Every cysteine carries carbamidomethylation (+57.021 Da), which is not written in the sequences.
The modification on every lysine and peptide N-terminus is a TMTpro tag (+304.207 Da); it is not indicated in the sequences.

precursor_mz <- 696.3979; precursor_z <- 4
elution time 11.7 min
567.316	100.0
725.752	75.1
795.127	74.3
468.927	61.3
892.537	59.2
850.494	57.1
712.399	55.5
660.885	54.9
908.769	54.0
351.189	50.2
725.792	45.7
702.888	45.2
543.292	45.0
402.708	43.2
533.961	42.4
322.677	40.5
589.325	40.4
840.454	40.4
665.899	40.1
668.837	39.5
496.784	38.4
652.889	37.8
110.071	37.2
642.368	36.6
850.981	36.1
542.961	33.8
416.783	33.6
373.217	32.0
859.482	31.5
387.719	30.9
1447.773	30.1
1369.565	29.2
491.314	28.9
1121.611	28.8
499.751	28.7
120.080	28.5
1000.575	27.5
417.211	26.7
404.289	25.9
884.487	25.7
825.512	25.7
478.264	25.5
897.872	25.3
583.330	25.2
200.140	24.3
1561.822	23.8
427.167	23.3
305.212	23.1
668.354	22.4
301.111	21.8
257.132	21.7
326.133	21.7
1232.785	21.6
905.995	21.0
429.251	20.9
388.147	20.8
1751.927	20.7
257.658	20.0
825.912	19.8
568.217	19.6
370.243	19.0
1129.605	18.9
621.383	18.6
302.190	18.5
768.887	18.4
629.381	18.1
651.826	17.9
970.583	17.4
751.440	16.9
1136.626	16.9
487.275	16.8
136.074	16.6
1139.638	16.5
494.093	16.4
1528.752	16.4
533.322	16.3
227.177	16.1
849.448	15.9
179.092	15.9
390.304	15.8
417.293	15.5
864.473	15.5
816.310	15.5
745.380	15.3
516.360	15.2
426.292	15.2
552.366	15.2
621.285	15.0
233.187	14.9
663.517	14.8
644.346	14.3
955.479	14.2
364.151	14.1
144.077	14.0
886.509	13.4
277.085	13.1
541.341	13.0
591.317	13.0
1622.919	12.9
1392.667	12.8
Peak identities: 552.366 = y2; 712.399 = y3; 840.454 = y5; 886.509 = b5; 589.325 = b8^2+; 702.888 = b10^2+; 468.927 = b10^3+; 1000.575 = b16^2+; 390.304 = a1; 110.071 = H immonium; 305.212 = cleaved tag
Matches:
1. IMSHLGPHLNVVNLLGACTK (confidence 90%)
Monoisotopic mass: 2781.5643 Da
Mass error: -0.6 ppm
Intensity explained: 14%
Bonds covered: 7 of 19
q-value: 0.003
Taxon: Homo sapiens

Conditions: Organism of origin: Homo sapiens. Experimental condition: run type: fraction series; material: spinal cord tissue; extract: high-pH reversed-phase peptide fraction; fraction: 57. Digestion protease: trypsin. Instrument: Orbitrap Astral, HCD.